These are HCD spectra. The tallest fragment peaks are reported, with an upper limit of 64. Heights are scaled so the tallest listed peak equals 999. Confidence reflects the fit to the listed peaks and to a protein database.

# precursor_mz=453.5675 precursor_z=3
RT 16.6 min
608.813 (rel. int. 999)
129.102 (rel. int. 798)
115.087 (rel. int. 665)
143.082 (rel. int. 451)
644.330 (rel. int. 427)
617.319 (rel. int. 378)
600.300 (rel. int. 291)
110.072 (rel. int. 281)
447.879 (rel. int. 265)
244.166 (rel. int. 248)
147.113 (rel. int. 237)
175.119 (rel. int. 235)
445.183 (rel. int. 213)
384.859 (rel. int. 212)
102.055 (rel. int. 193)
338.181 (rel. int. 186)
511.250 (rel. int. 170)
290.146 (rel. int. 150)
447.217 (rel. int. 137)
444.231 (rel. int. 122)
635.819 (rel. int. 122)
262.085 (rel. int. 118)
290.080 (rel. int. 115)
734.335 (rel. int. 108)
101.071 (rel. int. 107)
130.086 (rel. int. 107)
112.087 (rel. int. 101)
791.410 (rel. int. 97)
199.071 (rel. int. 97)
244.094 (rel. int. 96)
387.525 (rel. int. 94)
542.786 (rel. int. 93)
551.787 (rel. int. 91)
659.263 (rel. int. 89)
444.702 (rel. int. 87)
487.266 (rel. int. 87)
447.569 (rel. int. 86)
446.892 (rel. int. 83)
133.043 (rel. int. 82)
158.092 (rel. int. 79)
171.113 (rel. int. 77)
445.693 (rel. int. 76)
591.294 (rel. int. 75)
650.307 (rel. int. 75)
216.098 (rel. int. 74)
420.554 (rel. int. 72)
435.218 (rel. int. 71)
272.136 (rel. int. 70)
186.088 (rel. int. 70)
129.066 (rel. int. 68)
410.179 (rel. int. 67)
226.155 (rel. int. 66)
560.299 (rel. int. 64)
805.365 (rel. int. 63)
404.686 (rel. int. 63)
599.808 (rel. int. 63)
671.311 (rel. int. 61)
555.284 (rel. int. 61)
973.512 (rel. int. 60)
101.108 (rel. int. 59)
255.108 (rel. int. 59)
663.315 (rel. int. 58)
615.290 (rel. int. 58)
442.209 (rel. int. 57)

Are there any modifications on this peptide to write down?
No reportable modification.

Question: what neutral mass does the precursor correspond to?
That works out to 1357.681 Da: (m/z − 1.00728) × 3.

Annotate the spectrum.
y1 +K: 147.113
y2 +P: 244.166
y8++: 487.266
y9++ +E: 551.787
y10++ +N: 608.813
y11++ +A: 644.330
b2 +AA: 143.082
y1-H2O: 129.102
y1-NH3: 130.086
y2-H2O: 226.155
y9-H2O++: 542.786
y10-H2O++: 599.808
y10-NH3++: 600.300
y11-NH3++: 635.819
a2: 115.087
p-H2O+++: 447.569
imm K: 101.108
imm E: 102.055

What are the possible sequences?
AANEEETKNKPK
Posterior probability: 0.99